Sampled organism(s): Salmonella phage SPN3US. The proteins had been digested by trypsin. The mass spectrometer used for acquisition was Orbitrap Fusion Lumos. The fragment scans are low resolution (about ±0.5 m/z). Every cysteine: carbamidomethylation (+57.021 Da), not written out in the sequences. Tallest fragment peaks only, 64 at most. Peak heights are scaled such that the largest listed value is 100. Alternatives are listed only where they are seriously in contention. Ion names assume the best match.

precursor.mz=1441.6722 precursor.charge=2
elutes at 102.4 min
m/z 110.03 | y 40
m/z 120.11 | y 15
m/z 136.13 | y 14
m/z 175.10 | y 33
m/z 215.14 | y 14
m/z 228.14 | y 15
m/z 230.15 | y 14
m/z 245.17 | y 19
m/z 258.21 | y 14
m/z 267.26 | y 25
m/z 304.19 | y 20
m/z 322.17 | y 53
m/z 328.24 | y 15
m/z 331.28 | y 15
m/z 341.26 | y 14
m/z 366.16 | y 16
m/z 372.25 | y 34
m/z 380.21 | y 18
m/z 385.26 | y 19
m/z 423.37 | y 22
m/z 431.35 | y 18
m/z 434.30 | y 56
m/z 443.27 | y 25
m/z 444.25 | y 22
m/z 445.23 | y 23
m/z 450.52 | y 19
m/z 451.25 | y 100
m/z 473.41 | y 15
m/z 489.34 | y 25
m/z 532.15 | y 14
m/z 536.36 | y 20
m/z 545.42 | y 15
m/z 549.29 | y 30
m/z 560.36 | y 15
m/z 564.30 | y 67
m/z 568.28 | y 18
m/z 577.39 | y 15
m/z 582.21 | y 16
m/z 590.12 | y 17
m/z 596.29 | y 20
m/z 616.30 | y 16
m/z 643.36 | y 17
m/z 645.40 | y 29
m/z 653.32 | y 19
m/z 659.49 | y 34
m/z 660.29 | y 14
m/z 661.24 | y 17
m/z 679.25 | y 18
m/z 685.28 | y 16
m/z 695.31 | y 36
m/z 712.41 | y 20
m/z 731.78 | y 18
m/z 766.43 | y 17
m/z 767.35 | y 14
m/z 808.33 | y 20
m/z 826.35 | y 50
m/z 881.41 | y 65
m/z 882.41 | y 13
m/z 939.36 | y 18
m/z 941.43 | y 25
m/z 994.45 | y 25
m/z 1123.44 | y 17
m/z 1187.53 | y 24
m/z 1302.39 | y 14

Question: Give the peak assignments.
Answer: 434.30 y4; 549.29 y5; 712.41 y6; 826.35 y7; 941.43 y8; 1187.53 y10; 322.17 b3; 451.25 b4; 564.30 b5; 695.31 b6; 766.43 b7; 881.41 b8; 994.45 b9; 1123.44 b10; 808.33 y7-18; 304.19 b3-18; 536.36 a5; 110.03 immonium H; 120.11 immonium F; 136.13 immonium Y; 882.41 b8 M+1

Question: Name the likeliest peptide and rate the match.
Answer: IAHELMADLEKETVDFVDNYDGTEK
Conf.: almost certain, 99%

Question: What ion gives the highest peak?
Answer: m/z 451.25 is assigned as b4, that is, the first 4 residues (IAHE), charge 1+.

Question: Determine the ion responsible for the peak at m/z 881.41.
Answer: Peak at m/z 881.41, assigned b8: the first 8 residues (IAHELMAD), charge 1+.

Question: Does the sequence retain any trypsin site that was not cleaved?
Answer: Yes; the enzyme missed 1, after K11.

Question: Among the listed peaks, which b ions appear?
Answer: b3, b4, b5, b6, b7, b8, b9 and b10.